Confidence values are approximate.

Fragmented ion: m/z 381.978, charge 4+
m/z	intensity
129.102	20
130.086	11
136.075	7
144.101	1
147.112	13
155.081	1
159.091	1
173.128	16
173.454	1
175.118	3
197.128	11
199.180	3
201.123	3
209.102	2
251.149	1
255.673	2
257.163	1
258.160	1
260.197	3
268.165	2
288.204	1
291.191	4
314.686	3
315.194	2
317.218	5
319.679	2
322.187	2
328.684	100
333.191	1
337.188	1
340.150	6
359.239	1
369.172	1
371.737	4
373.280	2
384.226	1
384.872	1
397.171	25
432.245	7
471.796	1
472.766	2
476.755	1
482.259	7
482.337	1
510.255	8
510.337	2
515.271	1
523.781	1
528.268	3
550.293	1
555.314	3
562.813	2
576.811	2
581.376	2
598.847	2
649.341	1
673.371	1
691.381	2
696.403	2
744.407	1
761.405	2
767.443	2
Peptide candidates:
1. SLKKGPFADAHLLK (near certain)
Formula: C71H117N19O18
Explained intensity: 28%
Cleavages seen: 9 of 13
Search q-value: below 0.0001
Order taken from the database: S1-L2, K4-F7
Explained peaks: 129.102: y1-H2O | 130.086: y1-NH3 | 147.112: y1 | 173.128: a2 | 201.123: b2 | 255.673: y4++ | 260.197: y2 | 291.191: y5++ | 322.187: internal AHL | 373.280: y3 | 384.226: y7++ | 384.872: b11+++ | 472.766: b9++ | 510.337: y4 | 576.811: b11++ | 581.376: y5 | 598.847: y11++ | 696.403: y6 | 767.443: y7

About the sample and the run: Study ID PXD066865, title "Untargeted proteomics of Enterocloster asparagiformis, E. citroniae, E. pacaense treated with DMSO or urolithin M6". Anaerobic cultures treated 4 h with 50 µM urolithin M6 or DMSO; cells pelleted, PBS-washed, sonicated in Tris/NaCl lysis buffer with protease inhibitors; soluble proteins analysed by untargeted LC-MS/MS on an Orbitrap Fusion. Conditions of this sample: material: cell lysate; treatment: vehicle (DMSO); time: 4 h. enzyme=trypsin. Data acquired on Orbitrap Fusion.